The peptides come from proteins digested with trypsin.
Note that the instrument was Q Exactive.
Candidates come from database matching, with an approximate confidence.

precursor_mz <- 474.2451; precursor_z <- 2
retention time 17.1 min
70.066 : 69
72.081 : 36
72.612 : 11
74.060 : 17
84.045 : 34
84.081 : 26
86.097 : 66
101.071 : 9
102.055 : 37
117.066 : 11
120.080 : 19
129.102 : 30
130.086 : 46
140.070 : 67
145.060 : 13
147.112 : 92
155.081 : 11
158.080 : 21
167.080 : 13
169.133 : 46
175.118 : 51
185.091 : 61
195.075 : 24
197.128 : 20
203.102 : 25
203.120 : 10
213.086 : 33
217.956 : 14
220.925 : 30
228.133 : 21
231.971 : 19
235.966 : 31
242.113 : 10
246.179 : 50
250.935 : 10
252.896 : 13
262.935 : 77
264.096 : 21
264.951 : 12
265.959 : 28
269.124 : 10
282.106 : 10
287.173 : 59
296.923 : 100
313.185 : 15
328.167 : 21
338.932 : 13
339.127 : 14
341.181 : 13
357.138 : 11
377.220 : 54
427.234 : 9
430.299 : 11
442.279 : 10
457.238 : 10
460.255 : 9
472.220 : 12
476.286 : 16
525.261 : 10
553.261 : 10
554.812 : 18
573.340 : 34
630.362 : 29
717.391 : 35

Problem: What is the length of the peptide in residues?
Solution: Residue count: 9.

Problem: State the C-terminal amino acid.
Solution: The residue is lysine (K).

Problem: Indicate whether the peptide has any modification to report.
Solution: No reportable modification.

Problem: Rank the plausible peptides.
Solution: ETSGPVMVK
Assignment confidence: secure

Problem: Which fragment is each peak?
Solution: 70.07 [imm(P)]; 72.08 [imm(V)]; 74.06 [imm(T)]; 84.05 [imm(E-H2O)]; 84.08 [imm(K-NH3)]; 102.06 [a1]; 129.10 [y1-H2O]; 130.09 [y1-NH3]; 147.11 [y1]; 203.10 [a2]; 213.09 [b2-H2O]; 242.11 [internal SGP]; 246.18 [y2]; 287.17 [y5 2+]; 328.17 [internal PVM]; 341.18 [internal SGPV]; 357.14 [b4-H2O]; 377.22 [y3]; 427.23 [internal PVMV]; 476.29 [y4]; 553.26 [b6-H2O]; 573.34 [y5]; 630.36 [y6]; 717.39 [y7]

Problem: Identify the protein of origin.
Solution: DUF3386 family protein (NITMOv2_2388, A0A0K2GCX5), residues 50 to 58.

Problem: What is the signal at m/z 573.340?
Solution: m/z: 573.340 | Ion: y5 | Description: the last 5 residues (PVMVK), charge 1+

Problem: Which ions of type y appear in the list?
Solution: y1, y2, y3, y4, y5, y6 and y7.